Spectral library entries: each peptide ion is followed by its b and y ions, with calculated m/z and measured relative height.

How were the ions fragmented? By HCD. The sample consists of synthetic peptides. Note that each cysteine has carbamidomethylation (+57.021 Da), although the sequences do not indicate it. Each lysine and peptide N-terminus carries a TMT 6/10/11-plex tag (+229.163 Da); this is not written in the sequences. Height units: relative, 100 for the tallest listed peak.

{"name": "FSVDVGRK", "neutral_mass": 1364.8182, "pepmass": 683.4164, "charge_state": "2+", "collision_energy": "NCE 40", "peakList": [[344.737, 35.0, "y4++"], [376.276, 63.0, "y1+"], [377.239, 32.0, "b1+"], [402.250, 4.0, "y5++"], [464.271, 32.0, "b2+"], [495.782, 6.0, "b7++"], [563.339, 14.0, "b3+"], [589.398, 7.0, "y3+"], [678.366, 100.0, "b4+"], [688.467, 99.0, "y4+"], [777.434, 12.0, "b5+"], [803.494, 9.0, "y5+"], [834.456, 9.0, "b6+"], [902.562, 7.0, "y6+"], [989.594, 25.0, "y7+"], [990.557, 17.0, "b7+"]]}

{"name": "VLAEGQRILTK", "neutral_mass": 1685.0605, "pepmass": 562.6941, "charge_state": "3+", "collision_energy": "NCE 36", "peakList": [[295.707, 1.0, "y3++"], [329.239, 37.0, "b1+"], [376.276, 28.0, "y1+"], [430.300, 3.0, "y5++"], [442.323, 22.0, "b2+"], [477.323, 58.0, "y2+"], [492.295, 40.0, "b7++"], [494.329, 2.0, "y6++"], [513.360, 35.0, "b3+"], [522.840, 100.0, "y7++"], [548.837, 7.0, "b8++"], [587.361, 6.0, "y8++"], [590.407, 57.0, "y3+"], [605.379, 6.0, "b9++"], [622.880, 18.0, "y9++"], [642.402, 66.0, "b4+"], [655.903, 5.0, "b10++"], [679.422, 69.0, "y10++"], [699.424, 15.0, "b5+"], [703.492, 41.0, "y4+"], [827.482, 11.0, "b6+"], [1173.715, 2.0, "y8+"], [1209.752, 1.0, "b9+"]]}

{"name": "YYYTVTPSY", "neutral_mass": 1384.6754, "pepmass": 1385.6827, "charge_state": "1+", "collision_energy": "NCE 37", "peakList": [[182.081, 1.0, "y1+"], [269.113, 4.0, "y2+"], [366.166, 7.0, "y3+"], [393.234, 91.0, "b1+"], [467.214, 2.0, "y4+"], [556.297, 98.0, "b2+"], [719.360, 90.0, "b3+"], [820.408, 100.0, "b4+"], [919.476, 21.0, "b5+"], [1020.524, 7.0, "b6+"]]}

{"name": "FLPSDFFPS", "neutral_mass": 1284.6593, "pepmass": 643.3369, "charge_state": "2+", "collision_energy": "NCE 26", "peakList": [[203.103, 87.0, "y2+"], [350.171, 5.0, "y3+"], [377.239, 1.0, "b1+"], [490.323, 11.0, "b2+"], [674.407, 1.0, "b4+"], [789.434, 32.0, "b5+"], [936.503, 53.0, "b6+"], [1083.571, 100.0, "b7+"]]}